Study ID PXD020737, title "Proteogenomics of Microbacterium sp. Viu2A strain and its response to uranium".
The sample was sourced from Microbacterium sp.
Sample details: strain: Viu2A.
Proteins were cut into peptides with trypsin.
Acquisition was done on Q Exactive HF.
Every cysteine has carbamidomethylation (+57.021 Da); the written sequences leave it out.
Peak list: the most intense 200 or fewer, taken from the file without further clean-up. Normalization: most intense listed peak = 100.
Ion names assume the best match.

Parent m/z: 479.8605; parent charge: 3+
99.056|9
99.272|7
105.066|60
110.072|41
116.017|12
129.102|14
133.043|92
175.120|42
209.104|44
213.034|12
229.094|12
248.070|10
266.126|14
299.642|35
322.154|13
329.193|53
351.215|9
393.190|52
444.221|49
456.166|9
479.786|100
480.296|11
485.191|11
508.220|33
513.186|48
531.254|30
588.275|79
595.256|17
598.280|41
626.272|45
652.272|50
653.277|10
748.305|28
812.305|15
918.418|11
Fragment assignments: 133.04 imm(C(cam)) | 588.28 y6-CH4SO | 329.19 y3-CH4SO | 393.19 y3 | 652.27 y6 | 444.22 y4-CH4SO | 513.19 b5 | 626.27 b6 | 175.12 y1 | 598.28 a6 | 110.07 imm(H) | 508.22 y4 | 531.25 y5-CH4SO | 748.31 y7-CH4SO | 595.26 y5 | 812.31 y7 | 266.13 AHG internal | 322.15 y2 | 485.19 a5 | 248.07 b2 | 653.28 y6 13C | 456.17 b4
Candidate: SCAHGICGSDAM[+15.9949]R
Confidence: 99%
Modifications: oxidation on M12
Mass error: +0.1 ppm
Intensity explained: 70%